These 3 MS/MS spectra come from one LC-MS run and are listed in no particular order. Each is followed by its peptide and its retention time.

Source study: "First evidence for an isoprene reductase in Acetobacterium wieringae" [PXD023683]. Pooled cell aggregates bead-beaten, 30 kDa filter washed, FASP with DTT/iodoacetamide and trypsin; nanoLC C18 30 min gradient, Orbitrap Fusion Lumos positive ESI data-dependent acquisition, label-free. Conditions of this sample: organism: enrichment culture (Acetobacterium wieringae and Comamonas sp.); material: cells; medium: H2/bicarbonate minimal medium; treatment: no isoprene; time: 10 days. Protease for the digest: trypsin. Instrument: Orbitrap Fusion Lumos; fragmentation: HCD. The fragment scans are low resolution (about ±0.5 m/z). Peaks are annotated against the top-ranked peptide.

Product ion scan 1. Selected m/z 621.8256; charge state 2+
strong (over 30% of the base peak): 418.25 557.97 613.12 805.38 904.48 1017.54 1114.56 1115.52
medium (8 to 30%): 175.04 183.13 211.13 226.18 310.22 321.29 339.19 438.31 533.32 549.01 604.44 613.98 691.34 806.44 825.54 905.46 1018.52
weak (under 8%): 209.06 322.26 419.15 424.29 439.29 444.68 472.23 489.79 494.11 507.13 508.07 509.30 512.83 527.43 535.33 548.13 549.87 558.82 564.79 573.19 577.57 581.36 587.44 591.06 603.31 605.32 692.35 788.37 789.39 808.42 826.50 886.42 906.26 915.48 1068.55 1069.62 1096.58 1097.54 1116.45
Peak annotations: y1+ +R = 175.04 | y4+ +AGD = 418.25 | y5+ +D = 533.32 | y6+ +A = 604.44 | y7+ +S = 691.34 | y8+ +N = 805.38 | y9+ +V = 904.48 | y10+ +I = 1017.54 | y11+ +P = 1114.56 | y11++ = 557.97 | b2+ +KP = 226.18 | b3+ +I = 339.19 | b4+ +V = 438.31 | b8+ = 825.54 | b11+ +AGD = 1068.55 | y8-NH3+ = 788.37 | y9-H2O+ = 886.42 | y11-H2O+ = 1096.58 | y11-NH3+ = 1097.54 | y11-H2O++ = 549.01 | b3-H2O+ = 321.29 | b5-NH3+ = 535.33 | b8-NH3+ = 808.42 | precursor-H2O++ = 613.12 | y4+ isotope = 419.15 | b4+ isotope = 439.29 | y6+ isotope = 605.32 | y8+ isotope = 806.44 | b8+ isotope = 826.50 | y9+ isotope = 905.46 | y10+ isotope = 1018.52 | b11+ isotope = 1069.62 | y11+ isotope = 1115.52
Rank 1: KPIVNSADAGDR (prob. 99%)
Recorded at 22.2 min

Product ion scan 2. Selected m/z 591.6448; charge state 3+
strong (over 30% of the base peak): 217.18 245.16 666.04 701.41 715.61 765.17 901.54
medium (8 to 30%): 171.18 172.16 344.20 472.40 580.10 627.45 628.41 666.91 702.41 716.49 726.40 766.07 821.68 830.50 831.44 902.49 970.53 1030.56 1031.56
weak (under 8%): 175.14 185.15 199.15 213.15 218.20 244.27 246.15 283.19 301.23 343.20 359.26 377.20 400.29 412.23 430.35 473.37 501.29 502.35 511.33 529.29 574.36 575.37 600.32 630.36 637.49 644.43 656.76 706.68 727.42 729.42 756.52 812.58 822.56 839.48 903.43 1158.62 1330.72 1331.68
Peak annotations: y1+ +R = 175.14 | y3+ +AL = 359.26 | y4+ +L = 472.40 | y6+ +GD = 644.43 | y7+ +G = 701.41 | y8+ +E = 830.50 | y9+ +A = 901.54 | y10+ +E = 1030.56 | y11+ +K = 1158.62 | y11++ = 580.10 | y12++ +D = 637.49 | y13+ +G = 1330.72 | y13++ = 666.04 | y14++ +V = 715.61 | y15++ +V = 765.17 | y16++ +L = 821.68 | b2+ +ML = 245.16 | b3+ +V = 344.20 | y6-NH3+ = 627.45 | b7-NH3+ = 726.40 | a2+ = 217.18 | y4+ isotope = 473.37 | y7+ isotope = 702.41 | b7-NH3+ isotope = 727.42 | y8+ isotope = 831.44 | y9+ isotope = 902.49 | y10+ isotope = 1031.56 | y13+ isotope = 1331.68
Rank 1: MLVVGDKEAEGGDLALR (prob. 99%)
Recorded at 31.9 min

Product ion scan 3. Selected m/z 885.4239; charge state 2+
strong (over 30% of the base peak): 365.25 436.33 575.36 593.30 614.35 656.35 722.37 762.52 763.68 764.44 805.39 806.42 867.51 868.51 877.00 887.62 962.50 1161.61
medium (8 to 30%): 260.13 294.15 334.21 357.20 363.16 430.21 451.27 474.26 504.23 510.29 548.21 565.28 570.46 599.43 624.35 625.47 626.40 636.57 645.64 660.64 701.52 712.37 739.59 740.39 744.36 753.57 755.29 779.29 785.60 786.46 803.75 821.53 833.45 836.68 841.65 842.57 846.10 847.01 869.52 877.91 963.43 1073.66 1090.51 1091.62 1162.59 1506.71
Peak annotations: y2+ +LK = 260.13 | y4+ +SY = 510.29 | y6+ +HD = 762.52 | y8+ +SI = 962.50 | y9+ +Q = 1090.51 | y10+ +A = 1161.61 | y11++ +Q = 645.64 | y13++ +SE = 753.57 | b3-H2O+ = 334.21 | y6-H2O+ or y13-H2O++ = 744.36 | y8+ isotope = 963.43 | y10+ isotope = 1162.59
Rank 1: YTSEQAQSIHDSYLK (prob. 99%)
Recorded at 27.2 min